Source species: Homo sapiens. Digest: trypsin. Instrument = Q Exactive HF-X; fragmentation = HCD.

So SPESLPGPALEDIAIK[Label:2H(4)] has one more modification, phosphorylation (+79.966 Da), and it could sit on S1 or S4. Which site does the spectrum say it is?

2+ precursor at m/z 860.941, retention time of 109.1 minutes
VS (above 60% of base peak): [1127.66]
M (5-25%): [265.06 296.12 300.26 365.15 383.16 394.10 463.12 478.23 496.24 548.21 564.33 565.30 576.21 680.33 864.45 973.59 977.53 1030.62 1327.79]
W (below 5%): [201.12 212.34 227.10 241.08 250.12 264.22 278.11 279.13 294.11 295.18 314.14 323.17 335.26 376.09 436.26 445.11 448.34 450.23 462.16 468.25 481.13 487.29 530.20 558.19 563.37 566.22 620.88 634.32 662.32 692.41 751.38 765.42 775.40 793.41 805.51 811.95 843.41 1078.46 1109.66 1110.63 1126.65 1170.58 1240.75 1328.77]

ion(s): b2 at 265.06, b3 at 394.10 and y13 at 1327.79 | fits: S1 | does not fit: S4. Modification site S1, peptide S[Phospho]PESLPGPALEDIAIK[Label:2H(4)].

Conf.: confident, 99%
Interpreted peaks:
201.12  int(SL)
227.10  int(PE)
264.22  y2
265.06  b2
296.12  b3-H3PO4
314.14  int(PES)
323.17  int(PGPA)
335.26  y3
376.09  b3-H2O
383.16  b4-H3PO4
394.10  b3
436.26  int(PGPAL)
448.34  y4
463.12  b4-H2O
481.13  b4
487.29  y9^2
496.24  b5-H3PO4
563.37  y5
564.33  y11^2
565.30  int(PGPALE)
576.21  b5-H2O
620.88  y12^2
692.41  y6
805.51  y7
811.95  precursor-H3PO4^2
973.59  y9
1030.62  y10
1109.66  y11-H2O
1110.63  y11-NH3
1127.66  y11
1240.75  y12
1327.79  y13